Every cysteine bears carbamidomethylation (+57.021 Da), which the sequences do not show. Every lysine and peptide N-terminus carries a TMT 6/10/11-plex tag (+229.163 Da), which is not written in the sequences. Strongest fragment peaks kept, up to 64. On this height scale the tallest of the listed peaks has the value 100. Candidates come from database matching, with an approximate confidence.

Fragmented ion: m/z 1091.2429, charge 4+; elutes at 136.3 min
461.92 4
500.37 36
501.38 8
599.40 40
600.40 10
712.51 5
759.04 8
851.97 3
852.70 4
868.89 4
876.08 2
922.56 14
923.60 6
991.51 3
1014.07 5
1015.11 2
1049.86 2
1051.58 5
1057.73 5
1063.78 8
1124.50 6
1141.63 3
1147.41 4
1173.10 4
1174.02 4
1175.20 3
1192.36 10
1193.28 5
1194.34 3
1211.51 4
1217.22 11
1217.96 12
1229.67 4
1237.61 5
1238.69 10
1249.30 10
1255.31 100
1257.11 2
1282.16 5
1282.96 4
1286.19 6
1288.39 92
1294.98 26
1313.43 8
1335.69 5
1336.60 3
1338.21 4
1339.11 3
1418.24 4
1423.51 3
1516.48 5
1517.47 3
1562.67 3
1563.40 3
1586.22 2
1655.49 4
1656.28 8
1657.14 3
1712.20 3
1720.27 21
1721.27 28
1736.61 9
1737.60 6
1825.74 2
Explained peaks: {"y8(2+)": 461.92, "y4": 500.37, "y4+i": 501.38, "y5": 599.40, "y5+i": 600.40, "y6": 712.51, "y8": 922.56, "y8+i": 923.60, "b7": 991.51, "y9": 1051.58, "b19(2+)": 1173.10, "b9": 1192.36, "b9+i": 1193.28, "y11": 1237.61, "b20(2+)": 1238.69, "b21(2+)": 1294.98, "y22(2+)": 1313.43, "b25(2+)": 1563.40, "b27(2+)": 1656.28, "b14": 1736.61, "b14+i": 1737.60, "b30(2+)": 1825.74}
Interpretation: AEGQSCESNPNLGYPCN(+0.98)HVMLSCCEGEEPLIVPEVR
Reliability: 70%
Other possibilities: AEGQSCESNPN(+0.98)LGYPCNHVMLSCCEGEEPLIVPEVR [5%]; something else [25%]
Too few site-determining ions to place the modification firmly.
Observed mass: 4360.942 Da

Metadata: The specimen is from Mus musculus. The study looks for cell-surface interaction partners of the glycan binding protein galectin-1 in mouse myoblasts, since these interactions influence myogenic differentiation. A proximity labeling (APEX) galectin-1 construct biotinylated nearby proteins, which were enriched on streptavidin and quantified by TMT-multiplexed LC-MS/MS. Lysate methanol-precipitated, dissolved in urea, reduced with TCEP, alkylated with iodoacetamide, biotinylated proteins enriched on streptavidin beads, trypsin digested, TMT labeled and pooled; EASY PepMap RSLC C18 nanoLC on Orbitrap Fusion Tribrid. Sample details: strain: C2C12; material: myoblast cells; treatment: APEX-galectin-1 proximity labeling; extract: streptavidin enrichment of biotinylated proteins. Protease: trypsin. Tandem mass spectra were obtained on Orbitrap Fusion by means of CID fragmentation. Fragment tolerance: 0.5 m/z.